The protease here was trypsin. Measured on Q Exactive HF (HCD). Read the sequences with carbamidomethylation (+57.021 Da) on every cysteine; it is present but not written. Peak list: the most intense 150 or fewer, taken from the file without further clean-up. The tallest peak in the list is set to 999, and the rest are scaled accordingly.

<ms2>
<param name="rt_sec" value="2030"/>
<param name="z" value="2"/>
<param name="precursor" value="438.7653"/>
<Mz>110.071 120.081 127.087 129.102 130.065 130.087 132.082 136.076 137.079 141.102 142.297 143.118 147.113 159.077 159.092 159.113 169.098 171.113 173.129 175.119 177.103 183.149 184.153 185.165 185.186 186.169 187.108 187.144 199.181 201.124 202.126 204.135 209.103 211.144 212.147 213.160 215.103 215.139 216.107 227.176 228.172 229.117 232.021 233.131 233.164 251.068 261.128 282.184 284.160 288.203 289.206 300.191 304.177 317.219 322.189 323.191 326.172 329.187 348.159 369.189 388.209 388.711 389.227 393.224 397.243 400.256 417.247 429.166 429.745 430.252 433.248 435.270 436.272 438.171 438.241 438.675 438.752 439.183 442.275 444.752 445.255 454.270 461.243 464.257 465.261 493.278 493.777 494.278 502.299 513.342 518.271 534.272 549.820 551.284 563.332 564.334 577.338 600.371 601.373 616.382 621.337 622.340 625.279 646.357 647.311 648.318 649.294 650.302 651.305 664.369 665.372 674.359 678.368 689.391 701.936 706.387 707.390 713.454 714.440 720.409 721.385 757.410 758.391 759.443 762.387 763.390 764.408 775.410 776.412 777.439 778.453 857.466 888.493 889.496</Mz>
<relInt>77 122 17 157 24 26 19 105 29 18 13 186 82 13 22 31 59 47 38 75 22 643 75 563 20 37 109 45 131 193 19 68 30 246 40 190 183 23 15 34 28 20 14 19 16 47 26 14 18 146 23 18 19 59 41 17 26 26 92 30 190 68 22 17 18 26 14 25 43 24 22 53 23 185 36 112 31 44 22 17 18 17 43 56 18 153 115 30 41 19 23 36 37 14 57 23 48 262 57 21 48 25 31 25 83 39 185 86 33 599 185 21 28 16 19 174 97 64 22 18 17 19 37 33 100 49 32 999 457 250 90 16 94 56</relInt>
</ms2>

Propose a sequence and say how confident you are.
VLSLM[Oxidation]IGK
Match probability: 99%

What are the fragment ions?
m/z 129.102: y1-H2O
m/z 130.087: y1-NH3
m/z 147.113: y1
m/z 185.165: a2
m/z 186.169: a2 isotope
m/z 187.108: y2-NH3
m/z 204.135: y2
m/z 213.160: b2
m/z 282.184: b3-H2O
m/z 300.191: b3
m/z 317.219: y3
m/z 348.159: SLM[Oxidation] internal
m/z 389.227: y7++
m/z 400.256: y4-CH4SO
m/z 461.243: LSLM[Oxidation] internal
m/z 464.257: y4
m/z 465.261: y4 isotope
m/z 513.342: y5-CH4SO
m/z 577.338: y5
m/z 600.371: y6-CH4SO
m/z 601.373: y6-CH4SO isotope
m/z 646.357: y6-H2O
m/z 664.369: y6
m/z 665.372: y6 isotope
m/z 713.454: y7-CH4SO
m/z 759.443: y7-H2O